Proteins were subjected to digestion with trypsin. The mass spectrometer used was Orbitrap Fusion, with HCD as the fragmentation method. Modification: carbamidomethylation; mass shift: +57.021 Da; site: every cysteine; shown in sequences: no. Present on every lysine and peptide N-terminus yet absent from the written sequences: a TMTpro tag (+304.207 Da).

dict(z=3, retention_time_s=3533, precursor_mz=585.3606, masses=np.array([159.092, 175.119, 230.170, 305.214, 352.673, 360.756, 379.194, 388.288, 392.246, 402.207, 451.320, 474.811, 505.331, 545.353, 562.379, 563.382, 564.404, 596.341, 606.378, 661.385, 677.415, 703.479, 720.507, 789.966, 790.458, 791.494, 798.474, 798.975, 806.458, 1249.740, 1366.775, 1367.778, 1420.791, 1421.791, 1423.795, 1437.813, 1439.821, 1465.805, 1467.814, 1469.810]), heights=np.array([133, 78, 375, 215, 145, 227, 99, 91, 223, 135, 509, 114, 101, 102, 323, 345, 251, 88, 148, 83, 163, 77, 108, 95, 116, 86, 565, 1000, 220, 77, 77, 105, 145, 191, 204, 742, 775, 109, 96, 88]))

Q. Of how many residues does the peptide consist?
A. 10 residues long.

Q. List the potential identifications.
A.
- SLTAEIDRLK [0.99]

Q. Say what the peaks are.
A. 305.21 tag ion | 360.76 y3^2+ | 392.25 b1 | 451.32 y1 | 474.81 y5^2+ | 505.33 b2 | 564.40 y2 | 606.38 b3 | 677.42 b4 | 703.48 y3-17 | 720.51 y3 | 806.46 b5 | 1249.74 y8

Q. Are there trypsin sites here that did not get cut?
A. The missed-cleavage count is 1, with no cut after R8.

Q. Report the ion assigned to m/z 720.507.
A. mz=720.507; ion=y3; description=the last 3 residues (RLK), charge 1+